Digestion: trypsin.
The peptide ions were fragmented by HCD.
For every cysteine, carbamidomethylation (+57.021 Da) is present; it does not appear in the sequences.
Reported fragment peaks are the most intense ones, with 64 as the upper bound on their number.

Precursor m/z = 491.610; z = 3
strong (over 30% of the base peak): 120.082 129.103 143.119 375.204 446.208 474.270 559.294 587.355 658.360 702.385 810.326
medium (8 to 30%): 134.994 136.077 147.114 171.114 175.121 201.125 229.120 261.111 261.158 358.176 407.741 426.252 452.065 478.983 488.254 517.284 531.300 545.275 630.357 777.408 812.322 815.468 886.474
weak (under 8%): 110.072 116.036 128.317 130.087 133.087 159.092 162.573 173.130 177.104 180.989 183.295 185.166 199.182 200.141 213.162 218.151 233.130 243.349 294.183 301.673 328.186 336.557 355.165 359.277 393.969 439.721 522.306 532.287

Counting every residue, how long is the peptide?
13 residues long.

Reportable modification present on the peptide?
The answer is no.

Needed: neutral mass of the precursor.
1471.808 Da, i.e. (m/z − 1.00728) × 3.

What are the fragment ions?
147.114 y1; 261.158 y2; 375.204 y3; 474.270 y4; 587.355 y5; 294.183 y5++; 702.385 y6; 815.468 y7; 488.254 b4; 559.294 b5; 658.360 b6; 886.474 b8; 129.103 y1-H2O; 130.087 y1-NH3; 358.176 y3-NH3; 531.300 a5; 446.208 int PYNA; 545.275 int PYNAV; 136.077 immonium Y

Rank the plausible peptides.
IPYNAVLDLVNNK (prob. 0.90)

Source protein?
Sulfhydryl oxidase 2 (QSOX2, Q6ZRP7), residues 389 to 401.

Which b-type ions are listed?
b4, b5, b6 and b8.